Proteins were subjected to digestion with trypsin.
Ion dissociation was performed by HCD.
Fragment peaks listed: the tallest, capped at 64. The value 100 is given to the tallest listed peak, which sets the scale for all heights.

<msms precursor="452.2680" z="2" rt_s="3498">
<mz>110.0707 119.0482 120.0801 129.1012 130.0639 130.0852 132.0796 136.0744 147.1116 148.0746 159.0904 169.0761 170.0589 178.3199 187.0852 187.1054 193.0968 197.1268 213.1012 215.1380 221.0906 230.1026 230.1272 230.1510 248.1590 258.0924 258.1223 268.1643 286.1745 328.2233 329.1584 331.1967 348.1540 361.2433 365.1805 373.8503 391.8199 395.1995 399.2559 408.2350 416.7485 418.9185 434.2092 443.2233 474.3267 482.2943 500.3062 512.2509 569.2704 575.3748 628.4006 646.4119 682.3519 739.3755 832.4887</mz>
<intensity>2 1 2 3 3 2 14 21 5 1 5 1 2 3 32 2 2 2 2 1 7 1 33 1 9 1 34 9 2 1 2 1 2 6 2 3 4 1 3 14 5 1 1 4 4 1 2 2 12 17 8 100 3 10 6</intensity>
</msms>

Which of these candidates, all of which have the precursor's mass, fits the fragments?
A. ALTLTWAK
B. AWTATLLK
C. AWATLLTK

Selected: C, AWATLLTK.

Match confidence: 0.99
Fragment annotation: y1 = 147.11 | y2 = 248.16 | y3 = 361.24 | y4 = 474.33 | y5 = 575.37 | y6 = 646.41 | y7 = 832.49 | y7^2 = 416.75 | b2 = 258.12 | b3 = 329.16 | y1-H2O = 129.10 | y1-NH3 = 130.09 | y2-H2O = 230.15 | y6-H2O = 628.40 | y7-NH3^2 = 408.24 | a2 = 230.13 | int TL-H2O = 197.13 | int TL = 215.14 | int ATL-H2O = 268.16 | int ATL = 286.17 | int TLL = 328.22 | int ATLL = 399.26 | immonium W = 159.09